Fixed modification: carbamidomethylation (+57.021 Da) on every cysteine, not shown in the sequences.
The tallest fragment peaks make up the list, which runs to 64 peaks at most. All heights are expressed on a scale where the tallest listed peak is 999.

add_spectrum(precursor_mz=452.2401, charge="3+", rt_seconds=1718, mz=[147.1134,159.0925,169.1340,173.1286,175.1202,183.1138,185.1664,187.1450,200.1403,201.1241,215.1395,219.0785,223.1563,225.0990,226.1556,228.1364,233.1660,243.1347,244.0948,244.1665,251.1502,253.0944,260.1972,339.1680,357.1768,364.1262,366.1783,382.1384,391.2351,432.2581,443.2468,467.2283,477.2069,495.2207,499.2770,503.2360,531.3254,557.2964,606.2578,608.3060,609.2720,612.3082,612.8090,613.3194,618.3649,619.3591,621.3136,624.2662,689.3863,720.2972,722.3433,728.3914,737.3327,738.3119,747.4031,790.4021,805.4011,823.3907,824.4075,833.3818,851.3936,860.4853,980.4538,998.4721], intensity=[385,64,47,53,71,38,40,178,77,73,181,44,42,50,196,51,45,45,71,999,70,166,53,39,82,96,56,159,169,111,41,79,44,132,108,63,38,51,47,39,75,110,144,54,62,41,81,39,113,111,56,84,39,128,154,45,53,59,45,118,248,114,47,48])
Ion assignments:
  147.11 y1
  244.17 y2
  391.24 y3
  618.36 y5
  747.40 y6
  860.49 y7
  499.28 y8²⁺
  621.31 y10²⁺
  243.13 b2
  495.22 b4
  608.31 b5
  851.39 b7
  226.16 y2-H2O
  612.31 y10-H2O²⁺
  477.21 b4-H2O
  833.38 b7-H2O
  215.14 a2
  467.23 a4
  200.14 internal NI-CO
  223.16 internal HI-CO
  225.10 internal DH-CO
  228.14 internal NI
  244.09 internal EN
  251.15 internal HI
  253.09 internal DH
  339.17 internal IEN-H2O
  357.18 internal IEN
  364.13 internal EDH-H2O
  366.18 internal DHI
  382.14 internal EDH
  612.81 y10-H2O²⁺ isotope
Top hit: LEDHIENIFPK, very high
Modified residues: none | Elemental formula: C62H95N15O19 | Theoretical neutral mass: 1353.6929 Da | Error: +4.1 ppm | Matched intensity: 68% | Bond coverage: 10 of 10 | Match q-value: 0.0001 | Residues the ladder does not order: none

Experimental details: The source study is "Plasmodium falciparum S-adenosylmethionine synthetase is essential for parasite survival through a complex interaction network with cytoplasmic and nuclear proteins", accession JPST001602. Recorded for this sample: organism: Plasmodium falciparum; strain: NF54; extract: streptavidin pull-down of biotinylated proteins; method: nanoLC-MS/MS Orbitrap Exploris 480 DDA positive mode. Enzymatic digestion was performed using trypsin. How were the ions fragmented? By HCD.